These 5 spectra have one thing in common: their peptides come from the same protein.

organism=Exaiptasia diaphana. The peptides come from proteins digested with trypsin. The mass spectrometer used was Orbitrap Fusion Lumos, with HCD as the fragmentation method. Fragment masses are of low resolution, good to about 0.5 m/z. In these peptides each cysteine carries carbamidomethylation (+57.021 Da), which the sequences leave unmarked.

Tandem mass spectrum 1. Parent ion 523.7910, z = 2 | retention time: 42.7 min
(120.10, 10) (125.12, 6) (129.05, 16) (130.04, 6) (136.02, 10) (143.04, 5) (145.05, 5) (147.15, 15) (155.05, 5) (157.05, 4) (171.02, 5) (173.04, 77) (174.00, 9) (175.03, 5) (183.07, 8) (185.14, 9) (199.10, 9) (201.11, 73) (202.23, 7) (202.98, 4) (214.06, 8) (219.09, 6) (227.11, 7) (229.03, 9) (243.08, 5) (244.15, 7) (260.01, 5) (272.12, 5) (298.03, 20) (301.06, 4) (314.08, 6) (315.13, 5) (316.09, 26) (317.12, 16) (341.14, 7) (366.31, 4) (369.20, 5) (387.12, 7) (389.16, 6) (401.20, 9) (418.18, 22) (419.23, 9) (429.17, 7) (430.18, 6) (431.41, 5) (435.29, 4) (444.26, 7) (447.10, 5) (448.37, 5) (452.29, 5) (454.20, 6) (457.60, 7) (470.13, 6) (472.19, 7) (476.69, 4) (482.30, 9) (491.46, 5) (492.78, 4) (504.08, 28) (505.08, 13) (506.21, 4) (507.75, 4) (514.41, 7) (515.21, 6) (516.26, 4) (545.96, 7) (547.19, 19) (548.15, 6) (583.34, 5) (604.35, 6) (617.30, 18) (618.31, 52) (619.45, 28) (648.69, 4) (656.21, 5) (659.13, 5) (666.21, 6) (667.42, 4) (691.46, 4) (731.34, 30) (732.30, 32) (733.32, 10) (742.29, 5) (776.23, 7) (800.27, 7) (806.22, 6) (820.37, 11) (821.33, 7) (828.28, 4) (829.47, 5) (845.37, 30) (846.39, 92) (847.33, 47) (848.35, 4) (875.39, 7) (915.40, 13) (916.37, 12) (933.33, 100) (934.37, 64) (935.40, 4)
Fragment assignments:
147.15 → y1 +K
317.12 → y3 +GL
418.18 → y4 +T
547.19 → y5 +E
618.31 → y6 +A
731.34 → y7 +L
846.39 → y8 +D
933.33 → y9 +S
201.11 → b2 +LS
316.09 → b3 +D
429.17 → b4 +L
129.05 → y1-18
243.08 → y2-17
915.40 → y9-18
183.07 → b2-18
298.03 → b3-18
173.04 → a2
401.20 → a4 or y4-17
548.15 → y5 iso1
619.45 → y6 iso1
847.33 → y8 iso1
934.37 → y9 iso1
Best match: LSDLAETGLK
Confidence: high

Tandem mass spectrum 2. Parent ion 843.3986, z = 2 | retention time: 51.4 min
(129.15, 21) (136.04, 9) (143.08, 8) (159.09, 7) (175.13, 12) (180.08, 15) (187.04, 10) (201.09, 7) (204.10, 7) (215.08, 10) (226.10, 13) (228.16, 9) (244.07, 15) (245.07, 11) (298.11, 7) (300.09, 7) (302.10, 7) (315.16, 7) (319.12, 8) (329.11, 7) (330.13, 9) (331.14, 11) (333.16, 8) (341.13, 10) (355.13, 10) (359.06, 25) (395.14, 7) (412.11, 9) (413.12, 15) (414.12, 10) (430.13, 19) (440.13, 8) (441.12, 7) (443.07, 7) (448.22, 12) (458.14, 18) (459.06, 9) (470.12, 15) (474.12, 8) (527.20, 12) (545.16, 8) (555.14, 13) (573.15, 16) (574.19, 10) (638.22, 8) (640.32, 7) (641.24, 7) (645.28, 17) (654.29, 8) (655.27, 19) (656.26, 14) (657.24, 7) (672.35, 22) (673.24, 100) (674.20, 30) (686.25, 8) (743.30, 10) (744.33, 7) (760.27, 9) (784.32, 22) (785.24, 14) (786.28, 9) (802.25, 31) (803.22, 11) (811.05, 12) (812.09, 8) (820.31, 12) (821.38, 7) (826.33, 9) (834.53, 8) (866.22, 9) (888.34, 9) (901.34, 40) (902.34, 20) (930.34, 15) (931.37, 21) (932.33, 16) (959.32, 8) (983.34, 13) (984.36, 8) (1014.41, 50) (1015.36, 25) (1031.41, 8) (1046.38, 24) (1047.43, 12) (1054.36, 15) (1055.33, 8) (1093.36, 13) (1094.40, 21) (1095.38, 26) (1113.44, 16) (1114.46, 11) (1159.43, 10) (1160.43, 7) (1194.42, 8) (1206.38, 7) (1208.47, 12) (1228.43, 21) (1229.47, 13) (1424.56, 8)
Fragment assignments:
204.10 → y2 +GK
319.12 → y3 +D
448.22 → y4 +E
673.24 → y6 +PQ
802.25 → y7 +E
901.34 → y8 +V
1014.41 → y9 +I
1113.44 → y10 +V
1228.43 → y11 +D
244.07 → b3 +GGE
359.06 → b4 +D
458.14 → b5 +V
573.15 → b6 +D
672.35 → b7 +V
187.04 → y2-17
302.10 → y3-17
784.32 → y7-18
226.10 → b3-18
341.13 → b4-18
440.13 → b5-18
555.14 → b6-18
654.29 → b7-18
331.14 → a4
545.16 → a6
430.13 → a5 or y4-18
655.27 → y6-18 or y12-18^2
834.53 → precursor-18^2
674.20 → y6 iso1
803.22 → y7 iso1
902.34 → y8 iso1
1015.36 → y9 iso1
1114.46 → y10 iso1
1229.47 → y11 iso1
Best match: GGEDVDVIVEPQEDGK
Confidence: high

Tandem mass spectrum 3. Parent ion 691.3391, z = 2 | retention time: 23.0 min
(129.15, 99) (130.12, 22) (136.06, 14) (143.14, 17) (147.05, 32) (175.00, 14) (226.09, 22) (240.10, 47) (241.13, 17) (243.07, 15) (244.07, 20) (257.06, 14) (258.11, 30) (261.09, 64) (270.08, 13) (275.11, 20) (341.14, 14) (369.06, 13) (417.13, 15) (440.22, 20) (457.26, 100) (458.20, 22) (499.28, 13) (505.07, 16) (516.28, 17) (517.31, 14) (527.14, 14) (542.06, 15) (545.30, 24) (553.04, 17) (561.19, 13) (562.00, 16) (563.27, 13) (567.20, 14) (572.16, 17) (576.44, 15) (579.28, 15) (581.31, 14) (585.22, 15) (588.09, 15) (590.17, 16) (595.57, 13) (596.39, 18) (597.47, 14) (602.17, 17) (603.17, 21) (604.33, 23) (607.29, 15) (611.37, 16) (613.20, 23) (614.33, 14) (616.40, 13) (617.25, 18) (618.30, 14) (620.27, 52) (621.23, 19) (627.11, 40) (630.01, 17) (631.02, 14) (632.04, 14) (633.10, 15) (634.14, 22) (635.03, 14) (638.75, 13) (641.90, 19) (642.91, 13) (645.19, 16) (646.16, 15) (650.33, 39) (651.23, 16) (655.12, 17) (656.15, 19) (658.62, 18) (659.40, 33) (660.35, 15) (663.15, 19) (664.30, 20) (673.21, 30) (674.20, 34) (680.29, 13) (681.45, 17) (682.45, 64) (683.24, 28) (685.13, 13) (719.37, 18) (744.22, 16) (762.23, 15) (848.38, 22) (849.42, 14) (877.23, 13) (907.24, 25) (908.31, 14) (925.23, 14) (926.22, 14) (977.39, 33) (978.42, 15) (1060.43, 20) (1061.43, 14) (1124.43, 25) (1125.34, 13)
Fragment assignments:
147.05 → y1 +K
261.09 → y2 +N
457.26 → y4 +PV
620.27 → y5 +Y
719.37 → y6 +V
848.38 → y7 +E
977.39 → y8 +E
1124.43 → y9 +M(+15.99)
627.11 → y10^2 +K
258.11 → b2 +EK
663.15 → b5 +M(+15.99)EE
762.23 → b6 +V
243.07 → y2-18
244.07 → y2-17
440.22 → y4-17
240.10 → b2-18
645.19 → b5-18
744.22 → b6-18
682.45 → precursor-18^2
136.06 → imm Y
458.20 → y4 iso1
621.23 → y5 iso1
849.42 → y7 iso1
978.42 → y8 iso1
1125.34 → y9 iso1
Best match: EKM(+15.99)EEVYPVNK
Confidence: high

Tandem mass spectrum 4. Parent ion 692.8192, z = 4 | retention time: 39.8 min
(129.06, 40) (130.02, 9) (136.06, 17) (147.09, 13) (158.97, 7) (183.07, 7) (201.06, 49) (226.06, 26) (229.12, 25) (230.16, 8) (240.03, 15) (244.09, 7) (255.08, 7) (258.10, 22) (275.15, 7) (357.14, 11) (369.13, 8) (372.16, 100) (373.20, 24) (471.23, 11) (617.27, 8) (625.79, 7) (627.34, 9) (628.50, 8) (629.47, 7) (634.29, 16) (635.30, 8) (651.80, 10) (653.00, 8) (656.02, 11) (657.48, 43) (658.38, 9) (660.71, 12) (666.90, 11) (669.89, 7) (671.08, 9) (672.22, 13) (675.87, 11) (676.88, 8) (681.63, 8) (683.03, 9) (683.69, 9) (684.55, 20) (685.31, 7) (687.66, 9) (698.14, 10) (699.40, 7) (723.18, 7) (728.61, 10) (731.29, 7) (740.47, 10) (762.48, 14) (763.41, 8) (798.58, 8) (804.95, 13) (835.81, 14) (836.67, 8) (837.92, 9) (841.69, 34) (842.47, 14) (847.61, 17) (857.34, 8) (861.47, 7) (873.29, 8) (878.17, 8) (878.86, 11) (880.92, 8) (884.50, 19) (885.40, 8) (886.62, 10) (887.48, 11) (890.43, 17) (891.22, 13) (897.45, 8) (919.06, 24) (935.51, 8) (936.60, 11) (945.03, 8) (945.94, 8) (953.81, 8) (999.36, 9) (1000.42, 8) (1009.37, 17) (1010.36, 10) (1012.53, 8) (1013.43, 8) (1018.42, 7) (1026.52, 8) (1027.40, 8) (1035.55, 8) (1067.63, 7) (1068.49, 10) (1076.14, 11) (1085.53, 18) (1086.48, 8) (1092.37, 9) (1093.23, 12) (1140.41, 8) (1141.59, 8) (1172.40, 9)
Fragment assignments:
147.09 → y1 +K
275.15 → y2 +Q
372.16 → y3 +P
471.23 → y4 +V
634.29 → y5 +Y
762.48 → y6 +Q
1009.37 → y8 +SC
1172.40 → y9 +Y
878.17 → y14^2
935.51 → y15^2 +D
999.36 → y16^2 +K
1092.37 → y18^2 +SV
229.12 → b2 +VE
357.14 → b3 +Q
672.22 → b6 +EVS
129.06 → y1-18
258.10 → y2-17
617.27 → y5-17
1140.41 → b19-18^2
201.06 → a2
136.06 → imm Y
373.20 → y3 iso1
635.30 → y5 iso1
1010.36 → y8 iso1
Best match: VEQEVSVKDNDDHTYSCQYVPQK
Confidence: high

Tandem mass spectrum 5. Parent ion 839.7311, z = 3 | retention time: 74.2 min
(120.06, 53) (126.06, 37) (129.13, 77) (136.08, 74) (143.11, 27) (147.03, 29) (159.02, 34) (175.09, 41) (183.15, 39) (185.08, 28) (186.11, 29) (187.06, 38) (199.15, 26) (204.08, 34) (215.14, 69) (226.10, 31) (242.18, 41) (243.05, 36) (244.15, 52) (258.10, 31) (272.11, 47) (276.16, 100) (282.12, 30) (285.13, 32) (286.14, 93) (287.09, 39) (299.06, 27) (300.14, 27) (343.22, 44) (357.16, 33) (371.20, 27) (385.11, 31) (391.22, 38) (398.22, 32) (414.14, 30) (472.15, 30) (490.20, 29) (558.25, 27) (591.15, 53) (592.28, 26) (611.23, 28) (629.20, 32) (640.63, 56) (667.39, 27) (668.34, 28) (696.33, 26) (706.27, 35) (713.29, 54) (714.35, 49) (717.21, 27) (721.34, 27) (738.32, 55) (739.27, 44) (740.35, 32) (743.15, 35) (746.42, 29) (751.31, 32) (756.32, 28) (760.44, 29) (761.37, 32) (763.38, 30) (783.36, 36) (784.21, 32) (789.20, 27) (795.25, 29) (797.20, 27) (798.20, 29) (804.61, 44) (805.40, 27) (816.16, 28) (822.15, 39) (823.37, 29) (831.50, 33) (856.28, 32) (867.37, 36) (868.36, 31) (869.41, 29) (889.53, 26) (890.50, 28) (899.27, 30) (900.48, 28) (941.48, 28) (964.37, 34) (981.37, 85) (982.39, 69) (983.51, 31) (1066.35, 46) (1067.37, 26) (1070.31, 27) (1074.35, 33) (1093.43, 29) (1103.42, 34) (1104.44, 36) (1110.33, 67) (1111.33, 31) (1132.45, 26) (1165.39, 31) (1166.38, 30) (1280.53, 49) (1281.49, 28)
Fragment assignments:
175.09 → y1 +R
276.16 → y2 +T
391.22 → y3 +D
490.20 → y4 +V
591.15 → y5 +T
738.32 → y6 +F
867.37 → y7 +E
981.37 → y8 +N
1110.33 → y9 +E
783.36 → y13^2
831.50 → y14^2 +P
215.14 → b2 +VD
272.11 → b3 +G
385.11 → b4 +L
856.28 → b9
890.50 → b17^2
472.15 → y4-18
721.34 → y6-17
1093.43 → y9-17
751.31 → b8-18
187.06 → a2
244.15 → a3
414.14 → a5
964.37 → b18^2 or y8-17
120.06 → imm F
592.28 → y5 iso1
1111.33 → y9 iso1
Best match: VDGLGPDDSPIVNQENEFTVDTR
Confidence: high

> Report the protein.
Calponin-homology (CH) domain-containing protein (A0A913WYH0).